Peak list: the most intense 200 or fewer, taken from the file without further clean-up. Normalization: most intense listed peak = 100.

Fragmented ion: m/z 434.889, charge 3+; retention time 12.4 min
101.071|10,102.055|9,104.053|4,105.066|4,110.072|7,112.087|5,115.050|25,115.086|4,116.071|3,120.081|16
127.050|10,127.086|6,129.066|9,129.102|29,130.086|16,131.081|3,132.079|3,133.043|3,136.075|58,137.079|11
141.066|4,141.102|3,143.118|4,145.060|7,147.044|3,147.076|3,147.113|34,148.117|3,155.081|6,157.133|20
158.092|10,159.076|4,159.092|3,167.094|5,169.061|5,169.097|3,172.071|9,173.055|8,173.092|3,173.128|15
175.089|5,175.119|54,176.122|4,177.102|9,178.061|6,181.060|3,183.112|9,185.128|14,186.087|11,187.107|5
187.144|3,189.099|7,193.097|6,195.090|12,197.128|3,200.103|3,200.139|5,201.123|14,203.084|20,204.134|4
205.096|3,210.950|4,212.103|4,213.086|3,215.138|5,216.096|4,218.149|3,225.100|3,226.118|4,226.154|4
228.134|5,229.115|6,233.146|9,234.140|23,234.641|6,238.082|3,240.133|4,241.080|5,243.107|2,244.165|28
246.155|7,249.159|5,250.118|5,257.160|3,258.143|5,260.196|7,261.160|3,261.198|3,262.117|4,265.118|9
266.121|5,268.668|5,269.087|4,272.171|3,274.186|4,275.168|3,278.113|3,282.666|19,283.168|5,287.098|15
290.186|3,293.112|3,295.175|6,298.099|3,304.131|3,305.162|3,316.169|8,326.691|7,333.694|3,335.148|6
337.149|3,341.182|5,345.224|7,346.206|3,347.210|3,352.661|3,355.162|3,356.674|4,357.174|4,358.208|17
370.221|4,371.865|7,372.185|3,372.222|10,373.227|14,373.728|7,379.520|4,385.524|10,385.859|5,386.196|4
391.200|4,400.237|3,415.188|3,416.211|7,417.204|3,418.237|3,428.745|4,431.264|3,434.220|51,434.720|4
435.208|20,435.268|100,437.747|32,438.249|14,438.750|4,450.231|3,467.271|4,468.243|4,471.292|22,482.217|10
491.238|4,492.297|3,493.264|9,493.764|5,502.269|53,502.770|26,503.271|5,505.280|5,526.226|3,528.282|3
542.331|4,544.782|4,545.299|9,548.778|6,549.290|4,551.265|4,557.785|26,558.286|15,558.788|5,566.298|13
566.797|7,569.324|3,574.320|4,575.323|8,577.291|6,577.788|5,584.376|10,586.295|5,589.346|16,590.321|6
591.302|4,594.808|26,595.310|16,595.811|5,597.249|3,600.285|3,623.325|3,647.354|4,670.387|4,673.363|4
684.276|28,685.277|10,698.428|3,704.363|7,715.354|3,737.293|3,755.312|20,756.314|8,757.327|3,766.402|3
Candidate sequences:
  GGGQEERPFVAR | 0.99
Molecular formula: C55H87N19O18
Order not fixed by the main ion series: none
Assignments: 175.12 is y1, 502.27 is y8++, 437.75 is y7++, 594.81 is y10++, 557.79 is y9-NH3++, 502.77 is y8++ isotope, 115.05 is b2, 595.31 is y10++ isotope, 589.35 is y5, 120.08 is imm. F, 558.29 is y9-NH3++ isotope, 373.23 is y6++, 438.25 is y7++ isotope, 566.30 is y9++, 158.09 is y1-NH3, 101.07 is imm. Q, 172.07 is b3, 493.26 is y8-H2O++, 102.06 is imm. E, 566.80 is y9++ isotope, 345.22 is y3, 373.73 is y6++ isotope, 246.16 is y2, 295.18 is y5++, 503.27 is y8++ 2nd isotope, 493.76 is y8-H2O++ isotope, 112.09 is imm. R-NH3, 595.81 is y10++ 2nd isotope, 558.79 is y9-NH3++ 2nd isotope, 586.30 is y10-NH3++, 176.12 is y1 isotope, 428.75 is y7-H2O++, 438.75 is y7++ 2nd isotope, 492.30 is y4, 623.33 is y11++, 243.11 is int(GGQ)

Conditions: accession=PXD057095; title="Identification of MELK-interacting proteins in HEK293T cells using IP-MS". The analysed material came from Homo sapiens. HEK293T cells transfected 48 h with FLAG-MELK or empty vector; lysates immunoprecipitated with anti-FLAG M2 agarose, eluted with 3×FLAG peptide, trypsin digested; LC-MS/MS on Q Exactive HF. The sample: strain: HEK293T; material: cell lysate; extract: anti-FLAG immunoprecipitate, 3×FLAG peptide eluate; time: 48 h after transfection. Protein digestion was performed with trypsin. Spectra were acquired by HCD fragmentation; the instrument was Q Exactive HF.